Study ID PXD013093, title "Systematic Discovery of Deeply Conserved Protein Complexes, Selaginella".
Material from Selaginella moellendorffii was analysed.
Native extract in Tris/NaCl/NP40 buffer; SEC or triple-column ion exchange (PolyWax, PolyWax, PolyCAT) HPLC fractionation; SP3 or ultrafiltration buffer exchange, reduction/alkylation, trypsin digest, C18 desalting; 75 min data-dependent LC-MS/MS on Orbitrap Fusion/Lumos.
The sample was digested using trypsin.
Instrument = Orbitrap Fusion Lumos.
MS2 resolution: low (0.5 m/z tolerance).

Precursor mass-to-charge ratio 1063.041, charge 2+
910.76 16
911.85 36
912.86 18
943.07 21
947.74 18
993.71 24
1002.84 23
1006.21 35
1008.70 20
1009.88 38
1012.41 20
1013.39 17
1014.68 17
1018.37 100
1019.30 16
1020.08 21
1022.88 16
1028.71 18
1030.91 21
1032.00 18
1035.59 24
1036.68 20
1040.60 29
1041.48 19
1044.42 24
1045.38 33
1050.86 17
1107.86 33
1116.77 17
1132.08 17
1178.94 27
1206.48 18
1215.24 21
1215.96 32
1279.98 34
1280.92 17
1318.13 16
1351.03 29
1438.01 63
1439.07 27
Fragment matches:
* 993.71 = y8
* 1107.86 = y9
* 1178.94 = y10
* 1279.98 = y11
* 1351.03 = y12
* 1438.01 = y13
* 947.74 = b10
* 1280.92 = y11 isotope
* 1439.07 = y13 isotope
Proposed peptide: PVGYSAISATANGDFTVIWR
Conf.: likely